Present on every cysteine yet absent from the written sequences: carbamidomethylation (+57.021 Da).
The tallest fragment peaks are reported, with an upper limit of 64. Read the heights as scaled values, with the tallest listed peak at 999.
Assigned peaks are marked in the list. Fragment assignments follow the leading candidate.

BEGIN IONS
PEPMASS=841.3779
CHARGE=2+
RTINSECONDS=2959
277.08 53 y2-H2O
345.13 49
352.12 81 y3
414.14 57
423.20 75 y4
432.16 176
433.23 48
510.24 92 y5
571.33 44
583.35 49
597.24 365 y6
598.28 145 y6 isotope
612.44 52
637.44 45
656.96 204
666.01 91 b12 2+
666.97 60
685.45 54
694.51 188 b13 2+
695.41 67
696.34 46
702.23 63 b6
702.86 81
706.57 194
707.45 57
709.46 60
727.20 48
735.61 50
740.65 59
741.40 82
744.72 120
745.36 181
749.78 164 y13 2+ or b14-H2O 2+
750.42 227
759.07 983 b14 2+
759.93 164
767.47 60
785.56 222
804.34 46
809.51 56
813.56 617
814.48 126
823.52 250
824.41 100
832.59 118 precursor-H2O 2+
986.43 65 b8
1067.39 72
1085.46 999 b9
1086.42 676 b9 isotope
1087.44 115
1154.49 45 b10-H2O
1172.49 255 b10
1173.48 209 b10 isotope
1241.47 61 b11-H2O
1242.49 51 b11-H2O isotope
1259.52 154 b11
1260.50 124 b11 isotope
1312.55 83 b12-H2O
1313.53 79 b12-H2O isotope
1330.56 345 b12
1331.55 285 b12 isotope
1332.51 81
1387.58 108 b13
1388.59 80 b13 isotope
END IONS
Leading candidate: AIEDWSHFVSSAGEF
ID confidence: 0.99
Modified residues: none
Error: -0.4 ppm
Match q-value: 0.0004
Precursor neutral mass: 1680.741 Da
Cleavage: one end was not made by the enzyme

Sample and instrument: Recorded for this sample: run type: standard; material: synthetic tryptic peptide pool. How were the spectra acquired? On Orbitrap Fusion ETD, using CID. Expect fragment mass errors of up to 0.5 m/z. Sample: chemically synthesised peptides.